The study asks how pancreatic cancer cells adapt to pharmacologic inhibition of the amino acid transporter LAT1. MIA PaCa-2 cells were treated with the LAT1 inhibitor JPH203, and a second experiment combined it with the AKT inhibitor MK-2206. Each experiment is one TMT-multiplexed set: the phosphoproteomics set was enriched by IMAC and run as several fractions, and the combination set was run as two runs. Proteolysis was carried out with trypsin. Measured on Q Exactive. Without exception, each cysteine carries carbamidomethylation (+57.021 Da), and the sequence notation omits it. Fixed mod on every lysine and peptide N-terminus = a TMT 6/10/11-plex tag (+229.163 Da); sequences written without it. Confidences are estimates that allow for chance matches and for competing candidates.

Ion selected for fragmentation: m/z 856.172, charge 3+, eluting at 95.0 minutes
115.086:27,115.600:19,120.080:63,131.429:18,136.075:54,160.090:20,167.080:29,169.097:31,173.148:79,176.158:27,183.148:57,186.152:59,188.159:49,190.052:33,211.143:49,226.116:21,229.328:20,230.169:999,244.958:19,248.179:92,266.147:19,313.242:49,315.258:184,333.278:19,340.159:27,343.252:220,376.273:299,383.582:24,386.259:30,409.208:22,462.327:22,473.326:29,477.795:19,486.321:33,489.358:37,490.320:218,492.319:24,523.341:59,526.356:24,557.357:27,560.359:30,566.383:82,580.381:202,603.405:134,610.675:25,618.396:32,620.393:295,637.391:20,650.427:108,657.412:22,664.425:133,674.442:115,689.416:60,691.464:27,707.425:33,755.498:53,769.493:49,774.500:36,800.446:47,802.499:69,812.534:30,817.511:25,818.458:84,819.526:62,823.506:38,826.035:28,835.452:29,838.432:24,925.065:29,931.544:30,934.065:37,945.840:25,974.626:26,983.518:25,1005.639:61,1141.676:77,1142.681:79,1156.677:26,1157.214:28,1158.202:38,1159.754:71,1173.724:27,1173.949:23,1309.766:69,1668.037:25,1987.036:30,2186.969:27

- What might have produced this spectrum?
  - IFLAQKPAPLLES[+79.9663]PFK	99%

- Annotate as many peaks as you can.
  120.080: Imm-F
169.097: int(PA)
183.148: int(PL-CO)
211.143: int(PL)
230.169: cleaved tag
266.147: int(PAP)
315.258: a1
343.252: b1
376.273: y1
462.327: a2
486.321: int(QK)
490.320: b2
492.319: int(PAPLL)
523.341: y2
526.356: int(KPA)
557.357: int(AQK)
580.381: b6 2+
603.405: b3
620.393: y3
664.425: b8 2+
674.442: b4
689.416: y4-H3PO4
769.493: b10 2+
774.500: a5
802.499: b5
818.458: y5-H3PO4
823.506: p-H3PO4 3+
826.035: b11 2+
925.065: b13-H3PO4 2+
931.544: y6-H3PO4
1141.676: y8-H3PO4
1142.681: y8-H3PO4 isotope
1159.754: b6
1309.766: y10-H3PO4

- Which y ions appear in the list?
  y1, y2 and y3.

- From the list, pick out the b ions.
  b1, b2, b3, b4, b5, b6, b8, b10 and b11.

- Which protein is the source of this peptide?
  AP-3 complex subunit beta-1 (AP3B1, O00203), residues 597 to 612.